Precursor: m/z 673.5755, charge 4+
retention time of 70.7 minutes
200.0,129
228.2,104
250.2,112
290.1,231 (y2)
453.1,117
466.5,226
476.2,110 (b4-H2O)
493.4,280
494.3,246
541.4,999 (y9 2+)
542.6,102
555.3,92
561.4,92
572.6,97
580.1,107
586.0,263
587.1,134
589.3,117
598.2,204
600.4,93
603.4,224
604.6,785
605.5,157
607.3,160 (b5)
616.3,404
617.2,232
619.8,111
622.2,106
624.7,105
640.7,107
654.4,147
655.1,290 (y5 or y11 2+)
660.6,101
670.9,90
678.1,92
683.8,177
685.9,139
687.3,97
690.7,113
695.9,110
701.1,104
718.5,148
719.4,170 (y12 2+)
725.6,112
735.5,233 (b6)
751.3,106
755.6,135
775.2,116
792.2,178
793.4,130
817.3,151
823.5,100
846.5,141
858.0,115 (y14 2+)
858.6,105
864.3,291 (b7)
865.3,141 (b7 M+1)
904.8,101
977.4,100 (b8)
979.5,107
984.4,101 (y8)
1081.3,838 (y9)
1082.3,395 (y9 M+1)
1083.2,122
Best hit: EHNLLQELNYENIPNQSHLDDR (99%)
Modified residues: none | Molecular formula: C114H175N35O41 | Monoisotopic mass: 2690.2685 Da | Species: Filifactor alocis | Precursor neutral mass: 2690.273 Da

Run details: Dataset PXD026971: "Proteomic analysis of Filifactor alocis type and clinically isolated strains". The origin of the sample is Filifactor alocis. Sample details: material: cells; medium: fastidious anaerobe agar; time: 3 days; extract: tryptic digest (PreOmics iST). Proteolysis: trypsin. Peptides were fragmented with HCD and the spectra were recorded on Orbitrap Fusion. Fragment m/z values are accurate only to about 0.5.